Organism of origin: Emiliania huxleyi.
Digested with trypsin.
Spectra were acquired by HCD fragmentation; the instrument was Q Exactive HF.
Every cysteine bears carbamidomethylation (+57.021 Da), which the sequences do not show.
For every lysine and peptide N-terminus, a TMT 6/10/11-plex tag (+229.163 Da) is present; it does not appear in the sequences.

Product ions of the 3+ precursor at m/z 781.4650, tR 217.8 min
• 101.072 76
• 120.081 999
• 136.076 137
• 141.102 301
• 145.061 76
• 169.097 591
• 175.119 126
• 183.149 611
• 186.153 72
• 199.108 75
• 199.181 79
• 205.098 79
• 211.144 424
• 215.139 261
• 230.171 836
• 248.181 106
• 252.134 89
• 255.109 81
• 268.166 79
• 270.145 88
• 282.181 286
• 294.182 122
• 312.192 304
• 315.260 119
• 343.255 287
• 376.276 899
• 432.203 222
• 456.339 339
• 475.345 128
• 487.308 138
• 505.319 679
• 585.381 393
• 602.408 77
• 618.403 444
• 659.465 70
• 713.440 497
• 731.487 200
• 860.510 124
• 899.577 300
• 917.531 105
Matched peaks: y1 376.276 | y2 505.319 | y3 618.403 | y4 731.487 | y6 899.577 | b1 343.255 | b2 456.339 | b3 585.381 | b4 713.440 | b5 860.510 | b6 917.531 | y2-H2O 487.308 | a1 315.260 | internal PA-CO 141.102 | internal GS 145.061 | internal PA 169.097 | internal PL-CO 183.149 | internal TP 199.108 | internal FG 205.098 | internal PL 211.144 | internal LT 215.139 | internal TPA-H2O 252.134 | internal TPA 270.145 | internal PAL 282.181 | internal PLT-H2O 294.182 | internal PLT 312.192 | Q immonium 101.072 | F immonium 120.081 | cleaved tag 230.171
Peptide call: LIEQFGSQPLTPALIEK
Estimated confidence: 99%
Alternative assignments: none found
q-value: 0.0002
Neutral mass: 2341.373 Da